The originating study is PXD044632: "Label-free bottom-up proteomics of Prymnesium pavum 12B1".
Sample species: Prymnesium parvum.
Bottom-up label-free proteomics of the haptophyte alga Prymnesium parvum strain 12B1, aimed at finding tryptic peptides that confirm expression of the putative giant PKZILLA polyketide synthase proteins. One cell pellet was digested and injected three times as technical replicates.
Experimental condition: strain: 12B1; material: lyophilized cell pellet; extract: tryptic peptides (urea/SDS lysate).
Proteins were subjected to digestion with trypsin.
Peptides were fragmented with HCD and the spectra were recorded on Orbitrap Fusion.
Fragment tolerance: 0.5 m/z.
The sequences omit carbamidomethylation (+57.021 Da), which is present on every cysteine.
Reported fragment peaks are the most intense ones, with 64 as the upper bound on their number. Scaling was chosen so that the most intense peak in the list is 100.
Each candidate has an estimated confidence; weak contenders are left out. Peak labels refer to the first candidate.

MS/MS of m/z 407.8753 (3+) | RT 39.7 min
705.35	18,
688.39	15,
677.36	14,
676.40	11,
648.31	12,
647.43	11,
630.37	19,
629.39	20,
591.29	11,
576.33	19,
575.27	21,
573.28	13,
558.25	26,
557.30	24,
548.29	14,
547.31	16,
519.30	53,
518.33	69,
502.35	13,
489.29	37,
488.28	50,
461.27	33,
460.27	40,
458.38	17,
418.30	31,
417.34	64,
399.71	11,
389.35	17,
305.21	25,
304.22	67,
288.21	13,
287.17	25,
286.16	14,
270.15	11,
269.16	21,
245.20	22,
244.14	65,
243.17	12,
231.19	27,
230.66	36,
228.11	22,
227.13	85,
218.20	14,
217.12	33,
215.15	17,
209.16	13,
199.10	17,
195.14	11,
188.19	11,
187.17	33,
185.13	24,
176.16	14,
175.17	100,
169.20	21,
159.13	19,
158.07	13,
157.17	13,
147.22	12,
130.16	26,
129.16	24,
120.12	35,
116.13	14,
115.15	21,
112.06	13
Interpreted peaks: 120.12 [immonium F], 157.17 [y1-H2O], 175.17 [y1], 227.13 [b2-NH3], 244.14 [b2], 286.16 [y2-H2O], 287.17 [y2-NH3], 304.22 [y2], 417.34 [y3], 488.28 [b4], 518.33 [y4], 557.30 [b5-H2O], 575.27 [b5], 647.43 [y5]
Suggested sequence: SRPFSETLER, probability 0.99
PTMs: none; Formula: C52H84N16O18; Explained intensity: 39%; Backbone bonds with an ion: 7 of 9; Protein: F-ATPase gamma subunit (AB1Y20_023323, A0AB34JGA5); Protein positions: 106-115; Species: Prymnesium parvum; Order not shown by the fragments: S1-R2, P3-F4